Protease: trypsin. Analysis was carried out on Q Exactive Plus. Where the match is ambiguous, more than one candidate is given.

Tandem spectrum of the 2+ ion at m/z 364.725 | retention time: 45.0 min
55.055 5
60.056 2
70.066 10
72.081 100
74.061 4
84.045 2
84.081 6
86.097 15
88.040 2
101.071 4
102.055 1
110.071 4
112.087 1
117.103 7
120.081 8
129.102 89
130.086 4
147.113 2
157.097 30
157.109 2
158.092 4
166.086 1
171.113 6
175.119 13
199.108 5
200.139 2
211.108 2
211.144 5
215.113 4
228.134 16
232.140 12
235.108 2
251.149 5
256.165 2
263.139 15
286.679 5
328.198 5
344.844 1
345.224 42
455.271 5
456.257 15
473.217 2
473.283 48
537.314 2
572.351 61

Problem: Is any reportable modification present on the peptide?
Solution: Nope.

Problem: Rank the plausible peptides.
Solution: GVVQLGR (prob. 99%)

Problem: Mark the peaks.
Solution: 72.081 -> imm V; 84.045 -> imm Q-NH3; 86.097 -> imm L/I; 101.071 -> imm Q; 112.087 -> imm R-NH3; 129.102 -> a2; 157.097 -> b2; 157.109 -> y1-H2O; 158.092 -> y1-NH3; 171.113 -> internal-LG; 175.119 -> y1; 200.139 -> internal-VQ-CO; 215.113 -> y2-NH3; 228.134 -> internal-VQ; 232.140 -> y2; 256.165 -> b3; 286.679 -> y5^2; 328.198 -> y3-NH3; 345.224 -> y3; 455.271 -> y4-H2O; 456.257 -> y4-NH3; 473.283 -> y4; 572.351 -> y5

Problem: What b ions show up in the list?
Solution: b2 and b3.